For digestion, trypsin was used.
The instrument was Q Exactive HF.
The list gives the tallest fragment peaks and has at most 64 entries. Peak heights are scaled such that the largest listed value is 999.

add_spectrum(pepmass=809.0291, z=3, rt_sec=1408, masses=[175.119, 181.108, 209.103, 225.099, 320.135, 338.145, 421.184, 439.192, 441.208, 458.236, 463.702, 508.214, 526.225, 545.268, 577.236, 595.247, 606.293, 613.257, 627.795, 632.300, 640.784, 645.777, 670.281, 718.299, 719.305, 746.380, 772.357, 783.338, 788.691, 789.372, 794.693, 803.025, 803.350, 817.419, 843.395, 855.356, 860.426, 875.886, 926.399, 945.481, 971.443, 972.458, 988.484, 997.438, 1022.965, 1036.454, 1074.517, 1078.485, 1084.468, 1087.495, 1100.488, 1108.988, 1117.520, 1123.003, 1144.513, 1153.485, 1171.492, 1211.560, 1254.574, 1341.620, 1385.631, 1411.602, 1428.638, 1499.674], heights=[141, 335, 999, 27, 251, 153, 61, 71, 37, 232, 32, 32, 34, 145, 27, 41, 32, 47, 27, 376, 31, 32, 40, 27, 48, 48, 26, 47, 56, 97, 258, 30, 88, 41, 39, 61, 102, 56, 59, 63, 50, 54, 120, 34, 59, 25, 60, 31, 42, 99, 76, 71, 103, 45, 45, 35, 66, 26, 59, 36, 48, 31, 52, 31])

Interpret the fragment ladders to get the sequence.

Precursor at m/z 809.0291 and 3+, hence neutral mass 2424.065 Da.

y series, read from the C-terminus, beginning at water plus a proton (19.018):
y1 175.119: +156.101 = R
y? 458.236: +283.117 = maybe P + W; order not shown
y? 545.268: +87.032 = S
y? 632.300: +87.032 = S
y? 789.372: +157.072 = R(+0.98)
y? 860.426: +71.054 = A
y? 988.484: +128.058 = Q
y? 1117.520: +129.036 = E
y? 1254.574: +137.054 = H
y? 1341.620: +87.046 = S
y? 1428.638: +87.018 = S
y? 1499.674: +71.036 = A
Interval from the last y ion to the full peptide (MH+): 925.40 = a gap of unknown composition

b ions, from the N-terminus, starting at a proton (1.007):
b2 209.103: +208.096 = maybe A + H; order not shown
b3 338.145: +129.042 = E
b4 439.192: +101.047 = T
b5 526.225: +87.033 = S
b6 613.257: +87.032 = S
b7 670.281: +57.024 = G
b9 855.356: +185.075 = maybe A + N, or G + Q; order not shown
b10 926.399: +71.043 = A
b11 997.438: +71.039 = A
b12 1084.468: +87.030 = S
b13 1171.492: +87.024 = S

Together the steps give <208.096>ETSSG<185.075>AASSHEQAR(cit)SS<283.117>R, with each open stretch written as its mass.

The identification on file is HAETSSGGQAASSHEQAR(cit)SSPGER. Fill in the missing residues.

HA accounts for the 208.096 gap (calc. 208.096).
GQ accounts for the 185.075 gap (calc. 185.080).
PGE accounts for the 283.117 gap (calc. 283.117).
Whole peptide: calculated 2424.065 Da, measured 2424.065.

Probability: 0.90
Fragment annotation: b2 209.10; y6 632.30; a2 181.11; b3-H2O 320.14; y4 458.24; b3 338.15; y5 545.27; y1 175.12; y9 988.48; y10 1117.52; y8 860.43; y7 789.37; p-NH3(3+) 803.35; y10-NH3 1100.49; b4 439.19; y22(2+) 1108.99; b13 1171.49; b9 855.36; b4-H2O 421.18; b10 926.40; y11 1254.57; y13 1428.64; y9-NH3 971.44; b15(2+) 719.31; b6 613.26; b16(2+) 783.34; y23(2+) 1144.51; b12 1084.47; b6-H2O 595.25; b7 670.28; y8-NH3 843.40; y4-NH3 441.21; y12 1341.62; b13-H2O 1153.49; b5 526.23; b11 997.44; b10(2+) 463.70; b14-H2O(2+) 645.78; b5-H2O 508.21; y14 1499.67; y13-NH3 1411.60; p-H2O(3+) 803.03; int SH 225.10; y11(2+) 627.80; b13-H2O(2+) 577.24; y7-NH3 772.36